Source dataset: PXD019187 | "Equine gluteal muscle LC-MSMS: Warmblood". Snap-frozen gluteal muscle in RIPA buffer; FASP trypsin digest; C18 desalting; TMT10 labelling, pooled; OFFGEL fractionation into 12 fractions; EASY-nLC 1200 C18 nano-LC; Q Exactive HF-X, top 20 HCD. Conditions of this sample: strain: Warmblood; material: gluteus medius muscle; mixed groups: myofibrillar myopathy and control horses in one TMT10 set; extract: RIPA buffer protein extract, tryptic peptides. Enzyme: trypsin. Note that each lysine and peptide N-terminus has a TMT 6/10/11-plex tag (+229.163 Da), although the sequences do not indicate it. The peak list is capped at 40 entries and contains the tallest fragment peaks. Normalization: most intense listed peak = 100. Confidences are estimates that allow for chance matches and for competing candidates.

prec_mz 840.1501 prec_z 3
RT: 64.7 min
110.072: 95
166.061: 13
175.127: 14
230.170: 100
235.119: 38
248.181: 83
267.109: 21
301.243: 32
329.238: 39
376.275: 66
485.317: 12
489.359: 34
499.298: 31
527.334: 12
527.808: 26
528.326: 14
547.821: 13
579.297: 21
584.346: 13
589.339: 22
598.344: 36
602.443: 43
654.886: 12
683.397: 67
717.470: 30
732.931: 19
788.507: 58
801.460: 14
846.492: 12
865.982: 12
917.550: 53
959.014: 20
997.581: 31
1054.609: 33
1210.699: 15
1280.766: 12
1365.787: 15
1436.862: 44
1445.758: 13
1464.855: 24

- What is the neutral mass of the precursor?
  By the relation M = (m/z − 1.00728) × 3, M is 2517.428 Da.

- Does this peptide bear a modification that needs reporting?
  No reportable modification.

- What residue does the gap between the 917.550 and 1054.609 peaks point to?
  With a residue mass of 137.059, histidine (H) matches the gap of 137.059.

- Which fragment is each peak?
  110.072 -> imm(H), 230.170 -> whole tag, 267.109 -> internal-HE, 301.243 -> a1, 329.238 -> b1, 376.275 -> y1, 489.359 -> y2, 499.298 -> b7²⁺, 527.808 -> y7²⁺, 547.821 -> b8²⁺, 589.339 -> b9-H2O²⁺, 598.344 -> b9²⁺, 602.443 -> y3, 654.886 -> b10²⁺, 683.397 -> b11²⁺, 717.470 -> y4, 732.931 -> b12²⁺, 788.507 -> y5, 801.460 -> b13²⁺, 865.982 -> b14²⁺, 917.550 -> y6, 959.014 -> b16²⁺, 997.581 -> b7, 1054.609 -> y7, 1210.699 -> y9, 1365.787 -> b11, 1436.862 -> a12, 1464.855 -> b12

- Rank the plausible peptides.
  VRAPMVNPTLGVHEADLLK
Assignment confidence: very high
Alternatives: none found

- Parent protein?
  NAD(P) transhydrogenase, mitochondrial (NNT, A0A3Q2HMT7), residues 130 to 148.